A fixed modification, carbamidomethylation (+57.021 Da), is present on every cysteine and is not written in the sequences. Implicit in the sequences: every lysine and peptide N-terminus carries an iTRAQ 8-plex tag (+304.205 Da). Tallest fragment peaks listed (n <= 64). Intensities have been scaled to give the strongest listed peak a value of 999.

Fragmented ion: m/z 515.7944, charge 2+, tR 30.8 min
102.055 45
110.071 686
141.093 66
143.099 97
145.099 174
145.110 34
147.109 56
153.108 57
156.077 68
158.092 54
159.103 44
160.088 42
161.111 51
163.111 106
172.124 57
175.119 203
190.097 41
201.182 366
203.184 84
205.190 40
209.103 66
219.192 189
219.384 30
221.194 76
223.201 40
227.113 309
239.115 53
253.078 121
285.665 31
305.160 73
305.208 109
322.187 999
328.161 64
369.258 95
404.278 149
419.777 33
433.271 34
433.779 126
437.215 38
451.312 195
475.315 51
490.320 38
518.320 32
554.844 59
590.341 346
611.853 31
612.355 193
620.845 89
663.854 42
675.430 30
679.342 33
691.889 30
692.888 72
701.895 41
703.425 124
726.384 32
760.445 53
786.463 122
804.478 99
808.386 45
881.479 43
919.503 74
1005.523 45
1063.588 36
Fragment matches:
mz,ion
110.071,H immonium
209.103,y2-H2O+
227.113,y2+
305.208,whole tag
328.161,y3+
404.278,b1+
475.315,b2+
590.341,b3+
675.430,a4+
703.425,b4+
786.463,b5-H2O+
804.478,b5+
Proposed peptides:
#1 VADITHA | strong
Modifications: only the fixed ones | Calculated monoisotopic mass: 1029.5762 Da | Mass error: -1.9 ppm | Share of listed intensity explained: 31% | Bonds covered: 5 of 6 | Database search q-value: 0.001 | Source protein: Importin-5 (C7M84_024494, A0A3R7MI49) | Species: Penaeus vannamei | Precursor neutral mass: 1029.574 Da | Peptide ends: one end was not made by the enzyme | Order not fixed by the main ion series: H6-A7

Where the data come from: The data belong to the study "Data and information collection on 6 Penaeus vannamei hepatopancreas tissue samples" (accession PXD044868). Biological source: Penaeus vannamei. The sample: material: hepatopancreas; treatment: white spot syndrome virus infection; time: 12 h post infection. Digestion was done with trypsin. Measured on Q Exactive HF.